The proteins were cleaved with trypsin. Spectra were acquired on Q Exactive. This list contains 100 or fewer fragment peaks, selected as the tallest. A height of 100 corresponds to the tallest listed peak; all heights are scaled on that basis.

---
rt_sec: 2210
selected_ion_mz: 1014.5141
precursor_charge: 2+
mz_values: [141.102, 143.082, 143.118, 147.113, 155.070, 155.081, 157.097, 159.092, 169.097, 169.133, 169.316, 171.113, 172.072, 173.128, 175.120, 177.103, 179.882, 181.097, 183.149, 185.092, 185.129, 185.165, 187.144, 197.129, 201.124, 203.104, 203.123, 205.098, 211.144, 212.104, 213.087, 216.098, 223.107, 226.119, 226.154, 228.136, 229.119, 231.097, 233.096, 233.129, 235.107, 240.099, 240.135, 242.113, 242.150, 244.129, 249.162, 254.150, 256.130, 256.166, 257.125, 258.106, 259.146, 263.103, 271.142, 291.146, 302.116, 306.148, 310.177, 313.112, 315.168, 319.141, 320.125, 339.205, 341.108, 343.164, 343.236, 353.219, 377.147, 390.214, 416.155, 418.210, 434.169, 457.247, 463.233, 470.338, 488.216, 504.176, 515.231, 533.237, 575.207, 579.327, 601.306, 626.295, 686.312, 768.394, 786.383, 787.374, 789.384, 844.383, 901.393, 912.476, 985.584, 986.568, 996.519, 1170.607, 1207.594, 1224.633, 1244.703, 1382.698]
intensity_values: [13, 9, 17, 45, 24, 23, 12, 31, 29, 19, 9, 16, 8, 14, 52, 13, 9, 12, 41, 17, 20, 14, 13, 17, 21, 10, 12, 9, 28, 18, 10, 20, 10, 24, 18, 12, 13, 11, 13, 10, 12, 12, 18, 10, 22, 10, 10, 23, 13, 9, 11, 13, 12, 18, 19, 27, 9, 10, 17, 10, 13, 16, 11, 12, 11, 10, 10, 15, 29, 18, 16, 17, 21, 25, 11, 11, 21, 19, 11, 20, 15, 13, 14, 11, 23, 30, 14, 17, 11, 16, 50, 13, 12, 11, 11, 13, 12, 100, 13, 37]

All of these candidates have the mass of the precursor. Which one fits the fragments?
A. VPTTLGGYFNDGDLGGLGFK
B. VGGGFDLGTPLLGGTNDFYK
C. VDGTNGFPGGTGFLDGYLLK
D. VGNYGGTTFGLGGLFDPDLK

B; VGGGFDLGTPLLGGTNDFYK.

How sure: 99%
Peak annotations: 147.113 is y1, 310.177 is y2, 457.247 is y3, 686.312 is y5, 787.374 is y6, 844.383 is y7, 901.393 is y8, 1224.633 is y11, 1382.698 is y13, 157.097 is b2, 271.142 is b4, 418.210 is b5, 533.237 is b6, 1207.594 is y11-NH3, 515.231 is b6-H2O, 786.383 is b9-H2O, 996.519 is b11-H2O, 390.214 is a5, 172.072 is int(GGG), 216.098 is int(GGT), 228.136 is int(LGG), 256.130 is int(GTP), 319.141 is int(GGGF), 320.125 is int(GFD), 377.147 is int(NDF)